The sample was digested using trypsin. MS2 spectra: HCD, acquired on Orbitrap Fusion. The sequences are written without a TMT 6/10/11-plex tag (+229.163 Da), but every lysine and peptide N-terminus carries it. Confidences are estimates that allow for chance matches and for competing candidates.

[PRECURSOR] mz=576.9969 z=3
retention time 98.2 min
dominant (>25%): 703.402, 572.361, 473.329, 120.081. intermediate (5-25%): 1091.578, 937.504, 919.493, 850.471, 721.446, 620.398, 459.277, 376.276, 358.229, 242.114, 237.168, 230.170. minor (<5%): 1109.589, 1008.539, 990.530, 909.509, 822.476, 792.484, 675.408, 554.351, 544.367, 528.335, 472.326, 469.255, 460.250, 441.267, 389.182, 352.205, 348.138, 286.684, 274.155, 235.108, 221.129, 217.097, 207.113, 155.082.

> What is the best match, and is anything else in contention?
QTLMFSATFPK, near certain

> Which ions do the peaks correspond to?
120.081: imm F, 207.113: int(FS-CO), 217.097: int(FS-H2O), 230.170: whole tag, 235.108: int(FS), 237.168: y2^2+, 358.229: b1, 376.276: y1, 441.267: b2-H2O, 459.277: b2, 473.329: y2, 544.367: a3, 554.351: b3-H2O, 572.361: b3, 620.398: y3, 675.408: a4, 703.402: b4, 721.446: y4, 792.484: y5, 822.476: a5, 850.471: b5, 909.509: a6, 919.493: b6-H2O, 937.504: b6, 990.530: b7-H2O, 1008.539: b7, 1091.578: b8-H2O, 1109.589: b8

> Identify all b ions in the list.
b1, b2, b3, b4, b5, b6, b7 and b8.

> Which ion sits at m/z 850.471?
You are looking at b5 at m/z 850.471, which corresponds to the first 5 residues (QTLMF), charge 1+.

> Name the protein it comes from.
ATP-dependent RNA helicase bel (bel, Q9VHP0), residues 489 to 499; the same sequence is also encoded elsewhere (other genes: 1).